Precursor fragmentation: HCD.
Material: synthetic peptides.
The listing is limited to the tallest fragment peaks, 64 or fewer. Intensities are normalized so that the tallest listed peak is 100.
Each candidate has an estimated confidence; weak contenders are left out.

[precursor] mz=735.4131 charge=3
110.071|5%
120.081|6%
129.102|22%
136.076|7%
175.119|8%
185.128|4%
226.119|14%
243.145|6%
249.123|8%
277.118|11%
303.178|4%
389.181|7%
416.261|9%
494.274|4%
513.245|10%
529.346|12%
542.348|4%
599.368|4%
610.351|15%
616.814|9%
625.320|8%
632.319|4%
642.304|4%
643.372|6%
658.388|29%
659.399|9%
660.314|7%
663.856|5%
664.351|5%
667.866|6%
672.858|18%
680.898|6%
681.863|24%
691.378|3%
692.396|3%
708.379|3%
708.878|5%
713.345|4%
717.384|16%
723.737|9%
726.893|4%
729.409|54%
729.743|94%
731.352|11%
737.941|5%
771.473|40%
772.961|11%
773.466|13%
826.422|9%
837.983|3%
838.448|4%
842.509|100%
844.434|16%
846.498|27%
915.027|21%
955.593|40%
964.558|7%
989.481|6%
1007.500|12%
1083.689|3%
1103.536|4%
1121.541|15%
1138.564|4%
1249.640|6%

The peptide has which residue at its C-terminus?
Arginine, R.

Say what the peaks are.
Imm-H (110.071), Imm-F (120.081), Imm-Y (136.076), y1+ (175.119), int(AL) (185.128), int(NK) (243.145), a2+ (249.123), b2+ (277.118), y2+ (303.178), y3+ (416.261), b4+ (513.245), y4+ (529.346), y9++ (542.348), y10++ (599.368), y15+++ (610.351), b10-NH3++ (616.814), b10++ (625.320), a5+ (632.319), b5-H2O+ (642.304), y16+++ (643.372), y5+ (658.388), b5+ (660.314), b11-H2O++ (672.858), y11++ (680.898), b11++ (681.863), y17+++ (692.396), b12-H2O++ (708.379), b12-H2O++ iso1 (708.878), b6-H2O+ (713.345), b12++ (717.384), parent-H2O+++ (729.409), parent-NH3+++ (729.743), b6+ (731.352), y6+ (771.473), y13++ (772.961), y13++ iso1 (773.466), b7-H2O+ (826.422), y14-NH3++ (837.983), b14++ (838.448), y7+ (842.509), b7+ (844.434), y14++ (846.498), y15++ (915.027), y8+ (955.593), y16++ (964.558), b8-H2O+ (989.481), b8+ (1007.500), y9+ (1083.689), b9-H2O+ (1103.536), b9+ (1121.541), b10+ (1249.640)

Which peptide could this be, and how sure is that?
- EFVHFALYNKIAIELLQR (very high)